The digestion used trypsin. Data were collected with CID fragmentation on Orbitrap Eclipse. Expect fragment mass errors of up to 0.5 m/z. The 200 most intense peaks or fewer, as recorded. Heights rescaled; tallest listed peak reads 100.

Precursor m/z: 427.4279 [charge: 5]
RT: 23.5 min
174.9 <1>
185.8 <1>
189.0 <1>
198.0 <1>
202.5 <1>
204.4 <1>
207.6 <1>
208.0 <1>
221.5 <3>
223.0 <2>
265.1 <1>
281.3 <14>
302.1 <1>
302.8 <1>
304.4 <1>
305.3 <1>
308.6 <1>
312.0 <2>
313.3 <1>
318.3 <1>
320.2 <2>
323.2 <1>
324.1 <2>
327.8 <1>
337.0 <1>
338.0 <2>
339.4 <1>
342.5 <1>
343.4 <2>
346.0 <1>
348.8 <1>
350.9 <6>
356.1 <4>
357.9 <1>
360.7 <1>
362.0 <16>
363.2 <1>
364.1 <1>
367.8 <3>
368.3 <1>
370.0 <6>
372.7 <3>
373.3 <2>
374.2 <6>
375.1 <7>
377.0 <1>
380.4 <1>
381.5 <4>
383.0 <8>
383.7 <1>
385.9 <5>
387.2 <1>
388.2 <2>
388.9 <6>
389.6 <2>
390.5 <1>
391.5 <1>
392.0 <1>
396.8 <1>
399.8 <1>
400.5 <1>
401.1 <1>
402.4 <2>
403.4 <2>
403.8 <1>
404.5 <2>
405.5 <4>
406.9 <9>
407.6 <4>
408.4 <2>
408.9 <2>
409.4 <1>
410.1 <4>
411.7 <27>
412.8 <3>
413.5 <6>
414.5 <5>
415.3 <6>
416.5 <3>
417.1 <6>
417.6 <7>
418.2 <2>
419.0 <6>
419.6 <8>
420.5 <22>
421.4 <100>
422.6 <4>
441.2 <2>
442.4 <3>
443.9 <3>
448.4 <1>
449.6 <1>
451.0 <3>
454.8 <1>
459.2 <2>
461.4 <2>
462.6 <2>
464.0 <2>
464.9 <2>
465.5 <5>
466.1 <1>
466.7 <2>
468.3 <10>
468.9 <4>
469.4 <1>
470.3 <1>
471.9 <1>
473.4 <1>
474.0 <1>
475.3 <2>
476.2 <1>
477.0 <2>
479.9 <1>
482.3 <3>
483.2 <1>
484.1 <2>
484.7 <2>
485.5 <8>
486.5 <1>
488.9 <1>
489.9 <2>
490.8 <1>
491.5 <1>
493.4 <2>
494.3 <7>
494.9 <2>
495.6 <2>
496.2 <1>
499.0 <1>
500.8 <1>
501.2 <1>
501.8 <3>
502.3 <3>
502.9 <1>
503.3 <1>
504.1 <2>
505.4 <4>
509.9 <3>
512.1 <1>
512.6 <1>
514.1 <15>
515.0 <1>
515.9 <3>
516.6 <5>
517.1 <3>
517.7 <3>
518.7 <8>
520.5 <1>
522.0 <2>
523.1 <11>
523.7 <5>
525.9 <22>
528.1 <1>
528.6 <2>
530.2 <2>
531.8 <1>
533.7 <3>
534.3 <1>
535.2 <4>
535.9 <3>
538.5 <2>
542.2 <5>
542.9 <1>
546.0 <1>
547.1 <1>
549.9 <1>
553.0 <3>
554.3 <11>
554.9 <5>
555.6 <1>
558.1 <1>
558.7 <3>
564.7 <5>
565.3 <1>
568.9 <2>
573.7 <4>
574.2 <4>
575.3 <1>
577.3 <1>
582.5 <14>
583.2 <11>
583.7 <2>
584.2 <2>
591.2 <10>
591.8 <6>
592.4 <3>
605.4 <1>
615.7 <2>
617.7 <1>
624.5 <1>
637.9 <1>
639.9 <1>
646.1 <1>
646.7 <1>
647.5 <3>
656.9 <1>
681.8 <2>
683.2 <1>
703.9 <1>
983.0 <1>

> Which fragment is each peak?
421.4 = y4++, 514.1 = y6++ +GQ, 362.0 = y7+++ +G, 442.4 = b1 +[TMTpro]-H, 411.7 = b4++ +SYE, 468.3 = b5++ +N, 525.9 = b6++ +D, 554.3 = b7++ +G, 582.5 = b8++ +G, 591.2 = y8-H2O++ or y8-NH3++

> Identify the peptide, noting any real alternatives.
[TMTpro]-HSYENDGGQPHK[TMTpro]R, 90%

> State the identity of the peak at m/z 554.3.
That's b7++ at m/z 554.3, in other words the first 7 residues (HSYENDG), charge 2+.

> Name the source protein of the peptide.
Nuclear cap-binding protein subunit 1 (Ncbp1, Q3UYV9), residues 6 to 18.

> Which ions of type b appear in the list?
b1, b4, b5, b6, b7 and b8.